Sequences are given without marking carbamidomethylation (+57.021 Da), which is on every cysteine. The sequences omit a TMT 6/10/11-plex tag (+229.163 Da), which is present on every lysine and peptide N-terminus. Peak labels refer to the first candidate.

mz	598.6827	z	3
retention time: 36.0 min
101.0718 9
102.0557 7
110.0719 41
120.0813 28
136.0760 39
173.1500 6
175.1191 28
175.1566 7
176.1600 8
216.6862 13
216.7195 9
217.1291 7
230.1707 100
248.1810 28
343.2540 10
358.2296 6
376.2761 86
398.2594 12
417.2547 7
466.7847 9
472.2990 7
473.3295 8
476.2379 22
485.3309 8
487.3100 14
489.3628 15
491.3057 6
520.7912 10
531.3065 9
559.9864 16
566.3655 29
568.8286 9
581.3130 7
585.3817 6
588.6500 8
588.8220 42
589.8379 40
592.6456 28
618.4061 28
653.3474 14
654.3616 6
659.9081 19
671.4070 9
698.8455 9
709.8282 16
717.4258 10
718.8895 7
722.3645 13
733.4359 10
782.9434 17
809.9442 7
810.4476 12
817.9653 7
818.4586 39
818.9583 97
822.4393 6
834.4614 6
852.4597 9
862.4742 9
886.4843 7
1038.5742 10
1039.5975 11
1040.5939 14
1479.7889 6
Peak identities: E immonium (102.06), intact tag (230.17), y1 (376.28), b3^2 (417.25), b4^2 (466.78), b2 (476.24), y2 (489.36), b5^2 (531.31), b6^2 (588.82), y3 (618.41), b7^2 (653.35), y7^2 (659.91), y8^2 (717.43), y4 (733.44), y5 (862.47)
Best match: MDKVEDELK - 99%
Mods: only the fixed ones
Molecular formula: C70[13C]12H139N14[15N]3O24S
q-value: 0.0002
Observed mass: 1793.026 Da
Residues the ladder does not order: none

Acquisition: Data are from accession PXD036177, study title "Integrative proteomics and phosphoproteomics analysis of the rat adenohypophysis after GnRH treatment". organism=Rattus norvegicus. Conditions of this sample: material: adenohypophysis; multiplexed conditions: negative control and GnRH (gonadorelin) treated. Cleavage enzyme: trypsin. Instrument: Q Exactive HF; fragmentation: HCD.